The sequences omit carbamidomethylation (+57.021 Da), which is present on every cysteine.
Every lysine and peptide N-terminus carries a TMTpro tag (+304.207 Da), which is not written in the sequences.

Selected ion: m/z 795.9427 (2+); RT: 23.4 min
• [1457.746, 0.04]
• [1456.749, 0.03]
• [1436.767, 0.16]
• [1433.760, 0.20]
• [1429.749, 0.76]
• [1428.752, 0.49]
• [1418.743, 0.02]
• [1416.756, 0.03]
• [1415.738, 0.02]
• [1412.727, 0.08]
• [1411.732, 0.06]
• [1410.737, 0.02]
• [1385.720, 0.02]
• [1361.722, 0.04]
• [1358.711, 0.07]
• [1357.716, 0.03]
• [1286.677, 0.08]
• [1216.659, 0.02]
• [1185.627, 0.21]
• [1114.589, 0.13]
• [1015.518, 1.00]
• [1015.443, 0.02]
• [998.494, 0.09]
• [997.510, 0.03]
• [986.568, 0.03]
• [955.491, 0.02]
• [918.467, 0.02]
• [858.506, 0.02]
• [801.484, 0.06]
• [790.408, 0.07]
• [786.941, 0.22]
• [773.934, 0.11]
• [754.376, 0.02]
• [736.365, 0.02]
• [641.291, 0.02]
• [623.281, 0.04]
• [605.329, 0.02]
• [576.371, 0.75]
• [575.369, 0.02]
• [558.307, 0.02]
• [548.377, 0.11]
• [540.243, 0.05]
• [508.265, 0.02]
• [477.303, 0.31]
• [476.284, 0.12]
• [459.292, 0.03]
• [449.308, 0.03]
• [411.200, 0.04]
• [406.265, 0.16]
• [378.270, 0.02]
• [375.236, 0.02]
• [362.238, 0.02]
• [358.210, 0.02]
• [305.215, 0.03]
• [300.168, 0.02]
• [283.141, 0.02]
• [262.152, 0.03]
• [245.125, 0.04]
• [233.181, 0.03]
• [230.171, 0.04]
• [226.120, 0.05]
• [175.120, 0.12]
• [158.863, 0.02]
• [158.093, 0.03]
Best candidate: TAVPQGQETLSR
How sure: 99%
Molecular formula: C61[13C]7H116N18[15N]2O23
Calculated monoisotopic mass: 1589.8698 Da
Share of listed intensity explained: 61%
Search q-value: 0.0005
Protein match: Ankyrin-2 (Ank2, Q8C8R3)
Precursor neutral mass: 1589.871 Da
Ion assignments: 175.120 [y1+]; 262.152 [y2+]; 375.236 [y3+]; 476.284 [y4+]; 605.329 [y5+]; 790.408 [y7+]; 918.467 [y8+]; 1015.518 [y9+]; 508.265 [y9++]; 1114.589 [y10+]; 1185.627 [y11+]; 406.265 [b1+]; 477.303 [b2+]; 576.371 [b3+]; 801.484 [b5+]; 858.506 [b6+]; 986.568 [b7+]; 1216.659 [b9+]; 158.093 [y1-NH3+]; 245.125 [y2-NH3+]; 358.210 [y3-NH3+]; 997.510 [y9-H2O+]; 998.494 [y9-NH3+]; 459.292 [b2-H2O+]; 378.270 [a1+]; 449.308 [a2+]; 548.377 [a3+]; 786.941 [precursor-H2O++]; 226.120 [int PQ]; 283.141 [int PQG]; 411.200 [int PQGQ]; 540.243 [int PQGQE]; 641.291 [int PQGQET]; 305.215 [whole tag]

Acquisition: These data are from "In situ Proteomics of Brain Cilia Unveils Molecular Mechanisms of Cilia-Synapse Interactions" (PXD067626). The sample derives from Mus musculus. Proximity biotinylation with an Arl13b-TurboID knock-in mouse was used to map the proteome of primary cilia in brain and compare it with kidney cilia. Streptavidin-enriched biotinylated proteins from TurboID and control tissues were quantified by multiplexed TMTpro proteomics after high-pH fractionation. Peptides were produced with trypsin as the protease. Fragmentation used: HCD.